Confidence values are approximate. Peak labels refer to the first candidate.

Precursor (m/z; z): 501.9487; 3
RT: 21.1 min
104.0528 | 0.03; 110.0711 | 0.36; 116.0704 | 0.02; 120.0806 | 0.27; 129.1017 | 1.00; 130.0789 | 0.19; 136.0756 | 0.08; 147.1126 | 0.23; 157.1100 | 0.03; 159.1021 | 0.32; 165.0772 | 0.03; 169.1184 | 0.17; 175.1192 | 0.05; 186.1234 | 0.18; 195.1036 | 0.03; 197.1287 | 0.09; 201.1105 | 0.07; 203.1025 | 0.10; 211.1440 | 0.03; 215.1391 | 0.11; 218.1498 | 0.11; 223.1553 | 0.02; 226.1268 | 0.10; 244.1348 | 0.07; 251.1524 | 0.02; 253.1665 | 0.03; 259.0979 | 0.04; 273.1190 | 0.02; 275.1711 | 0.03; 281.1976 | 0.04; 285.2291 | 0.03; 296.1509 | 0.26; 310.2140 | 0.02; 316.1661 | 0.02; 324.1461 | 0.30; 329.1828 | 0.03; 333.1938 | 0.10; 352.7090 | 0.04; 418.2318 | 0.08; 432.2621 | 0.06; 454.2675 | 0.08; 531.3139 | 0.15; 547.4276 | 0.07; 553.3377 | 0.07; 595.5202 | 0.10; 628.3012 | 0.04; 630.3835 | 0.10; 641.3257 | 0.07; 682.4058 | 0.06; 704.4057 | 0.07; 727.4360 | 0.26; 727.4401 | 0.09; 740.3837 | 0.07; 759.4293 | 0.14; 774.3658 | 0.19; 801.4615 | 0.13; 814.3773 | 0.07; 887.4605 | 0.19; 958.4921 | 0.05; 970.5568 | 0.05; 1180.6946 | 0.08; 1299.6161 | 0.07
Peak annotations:
ion	m/z
y1-18	129.1017
Imm-H	110.0711
b2	324.1461
a2	296.1509
y7	727.4360
y1	147.1126
y5	531.3139
y2	218.1498
y6	630.3835
int. PLDK	454.2675
y4	418.2318
y11	1180.6946
y9	970.5568
y3-18	329.1828
int. PVI	310.2140
Top candidate: HWPLDKPVIAEAK - confident
Modifications: none | Formula: C71H110N18O18 | Monoisotopic mass: 1502.8245 Da | Precursor mass error: -0.2 ppm | Matched intensity: 44% | Backbone bonds with an ion: 8 of 12 | Measured neutral mass: 1502.824 Da | Residues whose order the peaks leave open: H1-W2, P3-L4, D5-K6, A10-E11

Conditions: Protease used: trypsin.